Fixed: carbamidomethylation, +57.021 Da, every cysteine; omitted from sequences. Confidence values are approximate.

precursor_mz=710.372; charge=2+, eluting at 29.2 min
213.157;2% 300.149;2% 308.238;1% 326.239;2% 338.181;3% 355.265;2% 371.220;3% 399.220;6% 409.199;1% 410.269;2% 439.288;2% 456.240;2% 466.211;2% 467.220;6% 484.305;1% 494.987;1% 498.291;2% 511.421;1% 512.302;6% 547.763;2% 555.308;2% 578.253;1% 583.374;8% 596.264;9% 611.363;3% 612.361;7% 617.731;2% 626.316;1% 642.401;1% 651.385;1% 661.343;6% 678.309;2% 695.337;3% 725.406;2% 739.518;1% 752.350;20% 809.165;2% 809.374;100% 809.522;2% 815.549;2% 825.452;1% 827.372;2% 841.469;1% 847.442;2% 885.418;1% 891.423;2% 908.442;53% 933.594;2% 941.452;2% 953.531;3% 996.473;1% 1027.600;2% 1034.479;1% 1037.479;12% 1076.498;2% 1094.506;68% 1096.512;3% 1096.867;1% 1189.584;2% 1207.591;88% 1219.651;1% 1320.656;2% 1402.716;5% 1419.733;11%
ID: VLLGEVGGVEEYR (prob. 0.99)
Mods: none; Monoisotopic mass: 1418.7405 Da; Matched intensity: 85%; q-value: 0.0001; Taxon: Periconia digitata; Measured neutral mass: 1418.729 Da; Order not shown by the fragments: Y12-R13
Fragment assignments:
213.157;2%[b2] 300.149;2%[none] 308.238;1%[b3-H2O] 326.239;2%[b3] 338.181;3%[y2] 355.265;2%[none] 371.220;3%[none] 399.220;6%[internal-LGEV] 409.199;1%[none] 410.269;2%[none] 439.288;2%[none] 456.240;2%[none] 466.211;2%[none] 467.220;6%[y3] 484.305;1%[none] 494.987;1%[none] 498.291;2%[none] 511.421;1%[none] 512.302;6%[b5] 547.763;2%[y10^2] 555.308;2%[none] 578.253;1%[y4-H2O] 583.374;8%[a6] 596.264;9%[y4] 611.363;3%[b6] 612.361;7%[none] 617.731;2%[none] 626.316;1%[none] 642.401;1%[none] 651.385;1%[none] 661.343;6%[none] 678.309;2%[y5-NH3] 695.337;3%[y5] 725.406;2%[b8] 739.518;1%[none] 752.350;20%[y6] 809.165;2%[none] 809.374;100%[y7] 809.522;2%[none] 815.549;2%[none] 825.452;1%[none] 827.372;2%[none] 841.469;1%[none] 847.442;2%[none] 885.418;1%[none] 891.423;2%[y8-NH3] 908.442;53%[y8] 933.594;2%[none] 941.452;2%[none] 953.531;3%[b10] 996.473;1%[none] 1027.600;2%[none] 1034.479;1%[none] 1037.479;12%[y9] 1076.498;2%[y10-H2O] 1094.506;68%[y10] 1096.512;3%[none] 1096.867;1%[none] 1189.584;2%[y11-H2O] 1207.591;88%[y11] 1219.651;1%[none] 1320.656;2%[y12] 1402.716;5%[none] 1419.733;11%[prec]

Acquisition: Organism: Periconia digitata. Recorded for this sample: strain: Y3 (CNCM I-4278); material: mycelium. enzyme=trypsin. MS instrument: timsTOF Pro.